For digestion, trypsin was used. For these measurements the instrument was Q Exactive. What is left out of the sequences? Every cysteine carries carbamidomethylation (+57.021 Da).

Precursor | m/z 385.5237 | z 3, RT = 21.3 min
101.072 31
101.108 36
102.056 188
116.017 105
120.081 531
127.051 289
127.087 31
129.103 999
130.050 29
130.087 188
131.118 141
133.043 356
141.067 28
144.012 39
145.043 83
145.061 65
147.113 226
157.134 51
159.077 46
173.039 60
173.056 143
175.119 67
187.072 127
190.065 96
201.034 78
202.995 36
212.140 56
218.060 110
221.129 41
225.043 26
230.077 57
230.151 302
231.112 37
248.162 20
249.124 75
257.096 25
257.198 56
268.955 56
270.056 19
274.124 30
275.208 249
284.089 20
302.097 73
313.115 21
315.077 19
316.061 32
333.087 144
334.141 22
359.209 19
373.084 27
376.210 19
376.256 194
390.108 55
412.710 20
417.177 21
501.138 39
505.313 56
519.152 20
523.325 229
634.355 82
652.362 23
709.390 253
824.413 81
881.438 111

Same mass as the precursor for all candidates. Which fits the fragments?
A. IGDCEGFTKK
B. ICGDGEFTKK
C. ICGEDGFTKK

ICGDGEFTKK, labeled B.

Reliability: very strong
Peak identities:
y(1) 147.11
y(2) 275.21
y(3) 376.26
y(4) 523.33
y(5) 652.36
y(6) 709.39
y(7) 824.41
y(7)^2 412.71
y(8) 881.44
b(2) 274.12
y(1)-H2O 129.10
y(1)-NH3 130.09
y(2)-H2O 257.20
y(4)-H2O 505.31
y(5)-H2O 634.36
GDG internal 230.08
DGE-H2O internal 284.09
DGE internal 302.10
CGD internal 333.09
GEF internal 334.14
CGDG internal 390.11
imm K 101.11
imm E 102.06
imm F 120.08
imm C(cam) 133.04